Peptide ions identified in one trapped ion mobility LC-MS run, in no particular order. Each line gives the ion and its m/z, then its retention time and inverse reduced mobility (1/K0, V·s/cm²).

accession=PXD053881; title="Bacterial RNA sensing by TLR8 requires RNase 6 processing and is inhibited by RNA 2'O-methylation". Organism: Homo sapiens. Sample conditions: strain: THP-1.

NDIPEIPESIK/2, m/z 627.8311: 55.9 min, 1/K0 0.937
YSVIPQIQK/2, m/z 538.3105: 46.3 min, 1/K0 0.847
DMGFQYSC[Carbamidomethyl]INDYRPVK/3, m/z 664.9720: 63.3 min, 1/K0 0.870
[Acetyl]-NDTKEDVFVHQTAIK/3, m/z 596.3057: 33.7 min, 1/K0 0.869
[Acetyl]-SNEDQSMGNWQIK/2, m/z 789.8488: 51.2 min, 1/K0 1.005
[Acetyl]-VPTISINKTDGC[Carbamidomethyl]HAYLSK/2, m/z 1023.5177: 54.2 min, 1/K0 1.207
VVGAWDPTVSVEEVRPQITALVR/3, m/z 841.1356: 83.6 min, 1/K0 1.051
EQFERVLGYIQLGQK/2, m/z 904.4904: 87.8 min, 1/K0 1.117
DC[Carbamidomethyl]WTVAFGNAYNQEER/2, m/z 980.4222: 70.4 min, 1/K0 1.129
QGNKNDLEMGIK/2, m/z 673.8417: 17.8 min, 1/K0 0.971
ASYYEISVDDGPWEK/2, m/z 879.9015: 69.6 min, 1/K0 1.081
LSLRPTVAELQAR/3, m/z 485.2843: 48.0 min, 1/K0 0.782
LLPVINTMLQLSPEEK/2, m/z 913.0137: 88.1 min, 1/K0 1.168
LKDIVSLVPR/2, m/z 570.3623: 52.4 min, 1/K0 0.908
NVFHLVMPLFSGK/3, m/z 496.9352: 83.1 min, 1/K0 0.778
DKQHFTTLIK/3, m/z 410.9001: 20.8 min, 1/K0 0.756
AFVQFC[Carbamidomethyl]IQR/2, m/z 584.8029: 59.3 min, 1/K0 0.890
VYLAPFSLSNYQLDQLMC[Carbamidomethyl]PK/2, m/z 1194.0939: 89.9 min, 1/K0 1.283
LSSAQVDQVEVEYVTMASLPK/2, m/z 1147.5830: 83.7 min, 1/K0 1.282
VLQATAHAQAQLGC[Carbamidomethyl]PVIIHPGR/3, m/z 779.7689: 46.7 min, 1/K0 1.034
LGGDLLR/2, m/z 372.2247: 31.0 min, 1/K0 0.728
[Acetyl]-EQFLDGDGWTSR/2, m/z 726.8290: 70.4 min, 1/K0 0.986
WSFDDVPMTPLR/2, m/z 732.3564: 80.7 min, 1/K0 0.979
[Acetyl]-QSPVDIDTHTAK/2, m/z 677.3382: 23.2 min, 1/K0 0.964
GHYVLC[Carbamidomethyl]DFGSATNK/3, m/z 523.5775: 37.6 min, 1/K0 0.777
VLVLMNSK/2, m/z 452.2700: 34.3 min, 1/K0 0.803
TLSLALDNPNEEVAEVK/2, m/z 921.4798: 66.8 min, 1/K0 1.166
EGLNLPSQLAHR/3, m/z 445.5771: 44.8 min, 1/K0 0.777
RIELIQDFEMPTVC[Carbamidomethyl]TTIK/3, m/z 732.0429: 79.9 min, 1/K0 0.883
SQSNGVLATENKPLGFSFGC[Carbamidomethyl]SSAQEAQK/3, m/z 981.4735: 62.4 min, 1/K0 1.049
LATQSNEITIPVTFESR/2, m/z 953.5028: 71.4 min, 1/K0 1.129
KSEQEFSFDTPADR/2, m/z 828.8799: 35.6 min, 1/K0 1.028
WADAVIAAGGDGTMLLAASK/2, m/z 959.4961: 79.4 min, 1/K0 1.176
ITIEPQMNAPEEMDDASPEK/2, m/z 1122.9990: 60.4 min, 1/K0 1.193
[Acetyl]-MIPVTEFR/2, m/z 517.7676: 80.2 min, 1/K0 0.862
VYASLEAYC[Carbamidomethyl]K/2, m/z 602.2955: 36.8 min, 1/K0 0.911
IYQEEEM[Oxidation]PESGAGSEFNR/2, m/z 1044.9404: 34.1 min, 1/K0 1.133
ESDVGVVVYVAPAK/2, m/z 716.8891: 51.7 min, 1/K0 1.009
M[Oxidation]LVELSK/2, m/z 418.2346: 23.1 min, 1/K0 0.774
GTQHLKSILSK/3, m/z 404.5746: 13.2 min, 1/K0 0.708
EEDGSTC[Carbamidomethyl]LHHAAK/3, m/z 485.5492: 2.9 min, 1/K0 0.777
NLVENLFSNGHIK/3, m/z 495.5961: 66.9 min, 1/K0 0.785
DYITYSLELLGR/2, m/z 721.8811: 89.0 min, 1/K0 0.999
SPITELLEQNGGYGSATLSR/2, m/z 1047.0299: 78.1 min, 1/K0 1.193
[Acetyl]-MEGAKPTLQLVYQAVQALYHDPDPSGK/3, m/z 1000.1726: 94.5 min, 1/K0 1.189
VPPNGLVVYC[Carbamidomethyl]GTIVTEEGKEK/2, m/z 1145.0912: 59.6 min, 1/K0 1.352